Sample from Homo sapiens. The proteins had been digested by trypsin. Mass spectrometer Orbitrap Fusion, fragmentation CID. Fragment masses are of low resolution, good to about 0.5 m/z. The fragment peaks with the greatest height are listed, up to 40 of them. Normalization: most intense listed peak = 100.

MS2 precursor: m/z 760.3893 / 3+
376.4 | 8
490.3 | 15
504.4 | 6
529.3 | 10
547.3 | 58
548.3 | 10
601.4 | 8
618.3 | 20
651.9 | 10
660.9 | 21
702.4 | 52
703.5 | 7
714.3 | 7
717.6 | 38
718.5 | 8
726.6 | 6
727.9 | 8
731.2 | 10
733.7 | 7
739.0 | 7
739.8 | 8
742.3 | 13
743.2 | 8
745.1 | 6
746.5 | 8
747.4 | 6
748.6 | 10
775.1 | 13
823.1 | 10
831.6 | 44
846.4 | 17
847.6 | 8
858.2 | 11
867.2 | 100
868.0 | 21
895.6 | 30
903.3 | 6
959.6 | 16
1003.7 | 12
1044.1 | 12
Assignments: 490.3 (y4) | 547.3 (y5) | 618.3 (y6) | 731.2 (y7) | 846.4 (y8) | 959.6 (y9) | 660.9 (b12++) | 717.6 (b13++) | 775.1 (b14++) | 831.6 (b15++) | 867.2 (b16++) | 895.6 (b17++) | 1003.7 (b19++) | 601.4 (y6-NH3) | 714.3 (y7-NH3) | 742.3 (b6-H2O) | 651.9 (b12-H2O++) | 858.2 (b16-H2O++) | 1044.1 (b20-H2O++) | 529.3 (b3 or y5-H2O) | 548.3 (y5 13C)
ID: [TMT6plex]-VEAGSSTSGSDIIDLAGDTVR, 90%
Modifications: a TMT 6/10/11-plex tag on the N-terminus | Error: -1.3 ppm | Source protein: Calpain-15 (CAPN15, O75808) | Position in protein: 310-330 | Taxon: Homo sapiens | Neutral mass: 2278.146 Da | Order taken from the database: V1-I12, D18-T19, V20-R21